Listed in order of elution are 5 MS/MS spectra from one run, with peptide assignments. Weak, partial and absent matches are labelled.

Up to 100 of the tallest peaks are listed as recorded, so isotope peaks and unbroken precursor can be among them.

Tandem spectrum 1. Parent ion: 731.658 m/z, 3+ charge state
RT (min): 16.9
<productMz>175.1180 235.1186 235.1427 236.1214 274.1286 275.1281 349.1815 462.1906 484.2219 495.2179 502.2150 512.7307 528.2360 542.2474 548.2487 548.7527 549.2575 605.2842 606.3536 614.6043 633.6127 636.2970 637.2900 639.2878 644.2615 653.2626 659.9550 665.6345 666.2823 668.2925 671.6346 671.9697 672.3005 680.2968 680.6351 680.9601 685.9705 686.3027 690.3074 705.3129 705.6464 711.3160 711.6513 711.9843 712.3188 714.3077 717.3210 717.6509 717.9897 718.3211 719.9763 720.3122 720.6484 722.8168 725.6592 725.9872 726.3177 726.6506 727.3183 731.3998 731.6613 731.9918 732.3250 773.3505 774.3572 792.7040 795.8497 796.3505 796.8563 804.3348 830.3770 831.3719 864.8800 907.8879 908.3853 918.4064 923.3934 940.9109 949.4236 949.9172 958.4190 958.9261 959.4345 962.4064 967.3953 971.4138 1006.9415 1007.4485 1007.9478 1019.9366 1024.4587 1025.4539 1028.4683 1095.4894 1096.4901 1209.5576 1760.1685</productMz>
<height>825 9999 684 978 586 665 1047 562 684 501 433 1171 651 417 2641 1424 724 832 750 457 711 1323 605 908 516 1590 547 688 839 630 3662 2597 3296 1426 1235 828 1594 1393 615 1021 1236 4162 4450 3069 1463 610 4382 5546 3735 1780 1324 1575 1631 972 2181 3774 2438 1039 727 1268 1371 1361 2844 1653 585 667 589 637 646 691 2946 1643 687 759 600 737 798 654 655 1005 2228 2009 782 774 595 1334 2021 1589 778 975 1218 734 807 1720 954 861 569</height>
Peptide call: HPTSHHEDRAGHGHSAESSR at M+1 - 90%
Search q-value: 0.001
Fragment ions:
175.12: y1
235.12: b2
236.12: b2 isotope
349.18: y3
462.19: b8-H2O++
484.22: y9++
512.73: y10++
542.25: b5-H2O
548.25: y11++
548.75: y11++ isotope
549.26: y11++ 2nd isotope
636.30: y6
725.66: precursor-NH3+++
725.99: precursor-NH3+++ isotope
726.32: precursor-NH3+++ 2nd isotope
726.65: precursor-NH3+++ 3rd isotope
773.35: y7
774.36: y7 isotope
830.38: y8
949.42: y9-H2O
1024.46: y10
1025.45: y10 isotope
1095.49: y11
1096.49: precursor++

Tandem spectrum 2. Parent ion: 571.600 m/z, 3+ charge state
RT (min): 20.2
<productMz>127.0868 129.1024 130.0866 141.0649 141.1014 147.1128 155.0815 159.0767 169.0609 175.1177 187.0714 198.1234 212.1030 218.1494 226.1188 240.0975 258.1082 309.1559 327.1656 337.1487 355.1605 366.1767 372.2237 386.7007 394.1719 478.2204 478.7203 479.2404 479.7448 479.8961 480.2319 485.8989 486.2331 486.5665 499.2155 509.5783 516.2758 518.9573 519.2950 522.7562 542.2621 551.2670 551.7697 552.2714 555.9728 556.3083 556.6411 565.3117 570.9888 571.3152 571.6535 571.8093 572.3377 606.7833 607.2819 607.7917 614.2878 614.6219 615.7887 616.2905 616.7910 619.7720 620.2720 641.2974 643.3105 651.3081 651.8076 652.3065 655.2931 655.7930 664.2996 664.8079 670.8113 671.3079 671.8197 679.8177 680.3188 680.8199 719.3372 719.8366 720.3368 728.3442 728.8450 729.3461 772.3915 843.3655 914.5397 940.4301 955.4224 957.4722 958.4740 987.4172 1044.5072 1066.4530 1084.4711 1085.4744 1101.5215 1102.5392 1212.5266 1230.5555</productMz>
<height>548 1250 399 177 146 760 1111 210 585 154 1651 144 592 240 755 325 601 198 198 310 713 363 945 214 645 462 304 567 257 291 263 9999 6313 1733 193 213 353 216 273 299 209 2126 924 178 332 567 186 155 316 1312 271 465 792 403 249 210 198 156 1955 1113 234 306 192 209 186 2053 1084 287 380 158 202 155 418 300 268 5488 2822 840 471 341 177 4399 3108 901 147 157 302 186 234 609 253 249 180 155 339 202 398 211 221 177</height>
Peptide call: EGAPGAEGSP(ox)GRDGSPGAK - 70%
Fragment ions:
127.09: internal PG-CO
129.10: y1-H2O
130.09: y1-NH3
147.11: y1
155.08: internal PG
159.08: a2
169.06: b2-H2O
187.07: b2
218.15: y2
226.12: internal GAP
240.10: b3-H2O
258.11: b3
327.17: a4
337.15: b4-H2O
355.16: b4
372.22: y4
394.17: b5-H2O
479.24: y10++
479.74: y10++ isotope
485.90: y16+++
486.23: y16+++ isotope
486.57: y16+++ 2nd isotope
499.22: internal PGAEGS
509.58: y17+++
516.28: y6
522.76: y11++
542.26: y12-H2O++
551.27: y12++
551.77: y12++ isotope
552.27: y12++ 2nd isotope
606.78: y13-H2O++
607.28: y13-H2O++ isotope
615.79: y13++
616.29: y13++ isotope
616.79: y13++ 2nd isotope
651.31: y14++
651.81: y14++ isotope
652.31: y14++ 2nd isotope
670.81: y15-H2O++
671.31: y15-H2O++ isotope
679.82: y15++
680.32: y15++ isotope
680.82: y15++ 2nd isotope
719.34: y16-H2O++
719.84: y16-H2O++ isotope
720.34: y16-H2O++ 2nd isotope
728.34: y16++
728.85: y16++ isotope
729.35: y16++ 2nd isotope
957.47: y10
958.47: y10 isotope
1044.51: y11
1101.52: y12

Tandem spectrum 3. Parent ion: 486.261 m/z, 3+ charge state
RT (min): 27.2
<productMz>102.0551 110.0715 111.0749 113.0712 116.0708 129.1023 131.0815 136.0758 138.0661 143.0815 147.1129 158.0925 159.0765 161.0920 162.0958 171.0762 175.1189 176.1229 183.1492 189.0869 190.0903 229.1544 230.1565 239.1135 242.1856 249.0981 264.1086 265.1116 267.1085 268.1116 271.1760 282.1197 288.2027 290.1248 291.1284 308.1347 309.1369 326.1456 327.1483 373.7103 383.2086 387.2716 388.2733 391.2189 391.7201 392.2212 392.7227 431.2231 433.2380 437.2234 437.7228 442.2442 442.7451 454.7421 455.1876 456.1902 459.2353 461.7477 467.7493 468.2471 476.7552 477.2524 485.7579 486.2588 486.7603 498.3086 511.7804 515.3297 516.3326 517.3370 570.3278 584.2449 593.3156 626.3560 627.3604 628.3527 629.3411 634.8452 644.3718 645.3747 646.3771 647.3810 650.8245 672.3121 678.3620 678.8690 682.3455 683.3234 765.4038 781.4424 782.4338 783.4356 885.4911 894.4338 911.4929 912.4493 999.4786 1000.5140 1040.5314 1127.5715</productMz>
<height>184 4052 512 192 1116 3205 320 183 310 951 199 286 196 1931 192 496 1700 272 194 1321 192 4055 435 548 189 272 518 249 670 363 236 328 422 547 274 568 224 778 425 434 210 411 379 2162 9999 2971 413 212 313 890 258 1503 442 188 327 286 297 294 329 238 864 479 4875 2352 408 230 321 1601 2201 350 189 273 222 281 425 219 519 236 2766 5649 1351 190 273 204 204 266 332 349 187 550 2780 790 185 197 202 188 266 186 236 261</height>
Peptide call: TSETKHDTSLKPI - 90%
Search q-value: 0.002
Peptide ends: one end was not made by the enzyme
Fragment ions:
102.06: imm E
110.07: imm H
111.07: imm H isotope
161.09: a2
162.10: a2 isotope
171.08: b2-H2O
189.09: b2
190.09: b2 isotope
229.15: y2
230.16: y2 isotope
486.26: precursor+++
570.33: y10++
634.85: y11++
678.36: y12++
678.87: y12++ isotope

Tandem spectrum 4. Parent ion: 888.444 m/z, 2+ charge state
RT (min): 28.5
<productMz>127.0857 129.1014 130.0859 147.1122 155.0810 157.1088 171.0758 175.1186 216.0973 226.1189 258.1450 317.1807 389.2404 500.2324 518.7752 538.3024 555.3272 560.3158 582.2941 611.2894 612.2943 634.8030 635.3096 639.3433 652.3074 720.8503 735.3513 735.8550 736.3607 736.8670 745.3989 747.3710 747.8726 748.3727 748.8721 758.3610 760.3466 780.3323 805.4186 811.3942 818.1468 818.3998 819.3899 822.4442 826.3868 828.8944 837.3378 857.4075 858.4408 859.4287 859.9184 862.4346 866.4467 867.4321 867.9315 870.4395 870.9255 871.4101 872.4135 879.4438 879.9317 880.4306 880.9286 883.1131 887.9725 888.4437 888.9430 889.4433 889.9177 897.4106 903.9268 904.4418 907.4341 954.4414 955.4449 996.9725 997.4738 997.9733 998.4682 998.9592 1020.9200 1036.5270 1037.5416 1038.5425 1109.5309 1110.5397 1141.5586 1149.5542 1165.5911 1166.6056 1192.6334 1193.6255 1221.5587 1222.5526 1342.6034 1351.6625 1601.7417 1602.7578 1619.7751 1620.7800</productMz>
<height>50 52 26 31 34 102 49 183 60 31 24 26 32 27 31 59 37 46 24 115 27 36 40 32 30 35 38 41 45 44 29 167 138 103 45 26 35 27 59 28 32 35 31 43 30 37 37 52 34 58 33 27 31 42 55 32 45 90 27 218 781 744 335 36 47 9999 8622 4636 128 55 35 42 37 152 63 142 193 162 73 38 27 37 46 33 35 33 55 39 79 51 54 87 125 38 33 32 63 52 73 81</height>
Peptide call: RGPNGEAGSAGPP(ox)GPP(ox)GLR - 65%
Fragment ions:
157.11: y1-H2O
175.12: y1
216.10: internal AGS
226.12: internal AGP
538.30: y5-NH3
555.33: y5
611.29: b6
612.29: b6 isotope
805.42: y8-NH3
822.44: y8
826.39: b9
862.43: y9-NH3
879.44: precursor-H2O++
879.93: precursor-NH3++
880.43: precursor-NH3++ isotope
880.93: precursor-NH3++ 2nd isotope
888.44: precursor++
888.94: precursor++ isotope
889.44: precursor++ 2nd isotope
897.41: b10
954.44: b11
955.44: b11 isotope
1037.54: y11
1038.54: y11 isotope
1165.59: y13
1221.56: b14
1222.55: b14 isotope
1351.66: y15
1601.74: b18
1602.76: b18 isotope
1619.78: y18
1620.78: y18 isotope

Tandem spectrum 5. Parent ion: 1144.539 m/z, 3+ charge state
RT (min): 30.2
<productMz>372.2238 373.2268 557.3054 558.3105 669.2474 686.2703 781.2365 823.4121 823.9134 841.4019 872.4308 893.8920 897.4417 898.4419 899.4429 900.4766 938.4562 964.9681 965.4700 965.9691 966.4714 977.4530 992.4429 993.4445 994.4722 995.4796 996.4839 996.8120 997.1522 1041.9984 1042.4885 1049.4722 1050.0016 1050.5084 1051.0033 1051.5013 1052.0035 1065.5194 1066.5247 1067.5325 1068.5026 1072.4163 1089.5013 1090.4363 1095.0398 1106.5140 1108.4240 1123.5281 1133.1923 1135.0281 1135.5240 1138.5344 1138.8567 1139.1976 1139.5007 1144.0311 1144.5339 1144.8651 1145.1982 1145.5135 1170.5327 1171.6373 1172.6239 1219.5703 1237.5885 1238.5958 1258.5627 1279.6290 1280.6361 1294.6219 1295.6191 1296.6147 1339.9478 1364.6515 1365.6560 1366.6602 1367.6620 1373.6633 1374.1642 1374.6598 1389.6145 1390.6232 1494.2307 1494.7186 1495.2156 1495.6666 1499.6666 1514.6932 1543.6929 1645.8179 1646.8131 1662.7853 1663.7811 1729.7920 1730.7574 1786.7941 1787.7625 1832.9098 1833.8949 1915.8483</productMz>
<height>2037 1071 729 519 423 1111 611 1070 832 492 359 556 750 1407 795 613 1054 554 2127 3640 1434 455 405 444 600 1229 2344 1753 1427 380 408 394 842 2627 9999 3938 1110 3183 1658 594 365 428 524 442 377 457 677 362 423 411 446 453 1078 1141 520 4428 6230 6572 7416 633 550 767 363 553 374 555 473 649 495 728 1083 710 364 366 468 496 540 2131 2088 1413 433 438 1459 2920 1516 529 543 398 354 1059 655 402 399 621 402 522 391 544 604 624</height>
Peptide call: unidentified

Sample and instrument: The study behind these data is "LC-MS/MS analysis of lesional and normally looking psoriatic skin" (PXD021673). The sample was taken from Homo sapiens. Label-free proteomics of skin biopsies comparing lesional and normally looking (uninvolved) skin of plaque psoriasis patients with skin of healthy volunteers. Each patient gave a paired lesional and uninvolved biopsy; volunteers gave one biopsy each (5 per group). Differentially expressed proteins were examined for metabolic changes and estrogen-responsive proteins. Sample details: material: healthy skin; clinical group: healthy volunteer. Protease: trypsin. Instrument and fragmentation method: Q Exactive, HCD.